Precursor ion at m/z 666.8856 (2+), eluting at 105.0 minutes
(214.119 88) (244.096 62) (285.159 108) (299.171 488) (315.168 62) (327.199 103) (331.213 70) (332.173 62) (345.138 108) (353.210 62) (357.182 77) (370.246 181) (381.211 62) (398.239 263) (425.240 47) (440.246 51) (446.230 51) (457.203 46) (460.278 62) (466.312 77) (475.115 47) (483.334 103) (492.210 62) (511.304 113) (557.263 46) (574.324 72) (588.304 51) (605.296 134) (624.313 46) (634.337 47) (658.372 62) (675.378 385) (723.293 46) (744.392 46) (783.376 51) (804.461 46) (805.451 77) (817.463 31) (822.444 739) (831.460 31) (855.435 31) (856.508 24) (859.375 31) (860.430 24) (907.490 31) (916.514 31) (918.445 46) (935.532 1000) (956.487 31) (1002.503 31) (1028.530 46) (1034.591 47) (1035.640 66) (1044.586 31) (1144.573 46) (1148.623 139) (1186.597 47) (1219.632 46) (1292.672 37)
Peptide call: LANVIFTNELAK [0.99]
Formula: C61H101N15O18
Monoisotopic mass: 1331.7449 Da
Precursor error: +8.8 ppm
Explained intensity: 62%
Precursor neutral mass: 1331.757 Da
Assignments:
214.119	int NV
244.096	int NE
285.159	int ANV
299.171	b3
370.246	a4
381.211	b4-NH3
398.239	b4
460.278	y4
492.210	int FTNE
574.324	y5
658.372	precursor-NH3++
675.378	y6
822.444	y7
935.532	y8
1034.591	y9
1148.623	y10

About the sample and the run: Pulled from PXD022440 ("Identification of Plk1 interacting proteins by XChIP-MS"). The origin of the sample is Xenopus laevis. Sample details: material: chromatin immunoprecipitate from sperm nuclei replicated in egg extract; extract: formaldehyde cross-linked chromatin immunoprecipitation, in-gel tryptic digest. The digestion used trypsin. The measurements were made on TripleTOF 4600.